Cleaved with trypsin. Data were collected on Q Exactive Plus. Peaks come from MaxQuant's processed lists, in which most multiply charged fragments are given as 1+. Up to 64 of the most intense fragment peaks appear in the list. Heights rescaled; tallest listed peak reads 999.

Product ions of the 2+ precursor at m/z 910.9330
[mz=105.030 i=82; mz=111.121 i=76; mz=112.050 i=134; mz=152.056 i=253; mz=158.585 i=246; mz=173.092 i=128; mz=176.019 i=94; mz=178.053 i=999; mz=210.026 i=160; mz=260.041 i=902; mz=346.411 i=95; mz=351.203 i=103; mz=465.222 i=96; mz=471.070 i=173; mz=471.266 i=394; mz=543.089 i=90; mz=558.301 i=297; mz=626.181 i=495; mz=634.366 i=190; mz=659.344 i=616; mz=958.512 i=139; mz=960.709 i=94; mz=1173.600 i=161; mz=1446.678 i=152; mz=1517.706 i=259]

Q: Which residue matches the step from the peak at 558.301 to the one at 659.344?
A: Observed difference: 101.043. Matching residue: threonine (T). Residue mass: 101.048.

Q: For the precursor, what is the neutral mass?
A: Mass (neutral) 1819.851 Da, computed as (m/z − 1.00728) × 2.

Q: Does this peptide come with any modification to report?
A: No, none to report.

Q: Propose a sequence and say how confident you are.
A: TAMASGESQWITSPQAR (prob. 99%)

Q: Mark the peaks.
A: 173.092 (b_2) | 471.266 (y_4) | 558.301 (y_5) | 659.344 (y_6) | 958.512 (y_8) | 1173.600 (y_10) | 1446.678 (y_13) | 1517.706 (y_14)

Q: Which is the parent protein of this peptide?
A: Riboflavin biosynthesis protein RibD (ribD, P25539), residues 161 to 177.

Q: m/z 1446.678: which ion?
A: m/z 1446.678 is assigned as y_13, that is, the last 13 residues (SGESQWITSPQAR), charge 1+.

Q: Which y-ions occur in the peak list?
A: y4, y5, y6, y8, y10, y13 and y14.

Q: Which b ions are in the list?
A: b2.